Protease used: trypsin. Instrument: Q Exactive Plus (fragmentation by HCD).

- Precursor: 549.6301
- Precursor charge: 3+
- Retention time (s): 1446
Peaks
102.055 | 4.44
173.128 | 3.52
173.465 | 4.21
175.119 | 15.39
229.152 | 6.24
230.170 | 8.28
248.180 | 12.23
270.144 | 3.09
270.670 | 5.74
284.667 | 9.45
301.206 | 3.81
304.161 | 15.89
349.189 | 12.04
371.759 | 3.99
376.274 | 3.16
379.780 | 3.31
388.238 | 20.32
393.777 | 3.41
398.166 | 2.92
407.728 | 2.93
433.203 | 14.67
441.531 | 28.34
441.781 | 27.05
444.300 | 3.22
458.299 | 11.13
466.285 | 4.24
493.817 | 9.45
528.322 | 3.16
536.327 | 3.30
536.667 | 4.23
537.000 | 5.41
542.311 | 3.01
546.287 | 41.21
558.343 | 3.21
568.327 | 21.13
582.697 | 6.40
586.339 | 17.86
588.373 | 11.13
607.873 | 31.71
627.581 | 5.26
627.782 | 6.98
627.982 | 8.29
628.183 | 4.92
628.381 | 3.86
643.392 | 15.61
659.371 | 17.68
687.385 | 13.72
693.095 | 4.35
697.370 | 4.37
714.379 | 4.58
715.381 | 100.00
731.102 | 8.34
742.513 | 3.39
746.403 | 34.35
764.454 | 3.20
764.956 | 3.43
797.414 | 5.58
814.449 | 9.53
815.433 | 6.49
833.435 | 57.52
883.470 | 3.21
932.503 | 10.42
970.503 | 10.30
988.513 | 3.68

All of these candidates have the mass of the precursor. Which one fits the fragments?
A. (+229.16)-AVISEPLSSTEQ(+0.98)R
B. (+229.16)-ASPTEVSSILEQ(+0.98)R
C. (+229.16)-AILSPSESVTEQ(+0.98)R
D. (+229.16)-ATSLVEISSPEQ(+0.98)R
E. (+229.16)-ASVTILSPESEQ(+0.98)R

The answer is (+229.16)-ASPTEVSSILEQ(+0.98)R, option B.

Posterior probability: 0.99
Peak assignments:
102.06  immonium E
175.12  y1+
230.17  cleaved tag
301.21  b1+
304.16  y2+
388.24  b2+
433.20  y3+
546.29  y4+
558.34  a4+
568.33  b4-H2O+
586.34  b4+
659.37  y5+
687.39  a5+
697.37  b5-H2O+
715.38  b5+
746.40  y6+
814.45  b6+
833.44  y7+
883.47  b7-H2O+
932.50  y8+
970.50  b8-H2O+
988.51  b8+